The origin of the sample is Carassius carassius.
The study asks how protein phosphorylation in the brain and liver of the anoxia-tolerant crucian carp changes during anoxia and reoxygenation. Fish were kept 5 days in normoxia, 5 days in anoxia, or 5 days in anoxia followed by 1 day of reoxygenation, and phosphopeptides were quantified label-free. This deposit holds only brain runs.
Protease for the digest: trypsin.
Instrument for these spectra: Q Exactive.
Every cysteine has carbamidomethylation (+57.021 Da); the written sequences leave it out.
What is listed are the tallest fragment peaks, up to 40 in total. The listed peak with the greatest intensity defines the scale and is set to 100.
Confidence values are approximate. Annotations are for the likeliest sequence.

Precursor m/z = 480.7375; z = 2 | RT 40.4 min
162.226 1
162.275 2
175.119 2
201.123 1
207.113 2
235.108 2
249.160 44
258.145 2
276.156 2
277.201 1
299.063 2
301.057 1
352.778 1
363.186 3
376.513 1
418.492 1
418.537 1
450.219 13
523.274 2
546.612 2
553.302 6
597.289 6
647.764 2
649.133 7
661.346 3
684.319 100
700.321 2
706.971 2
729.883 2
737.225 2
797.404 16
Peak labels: LS internal 201.12, SF-CO internal 207.11, SF internal 235.11, a2 249.16, y2-H2O 258.15, y2 276.16, y3 363.19, y4 450.22, y5 597.29, y6 684.32, y7 797.40
Best hit: YLSFSSEK (confidence 99%)
Mods: none | Molecular formula: C44H65N9O15 | Calculated monoisotopic mass: 959.4600 Da | Matched intensity: 81% | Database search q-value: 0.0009 | Precursor neutral mass: 959.460 Da | Stretches of unproven order: E7-K8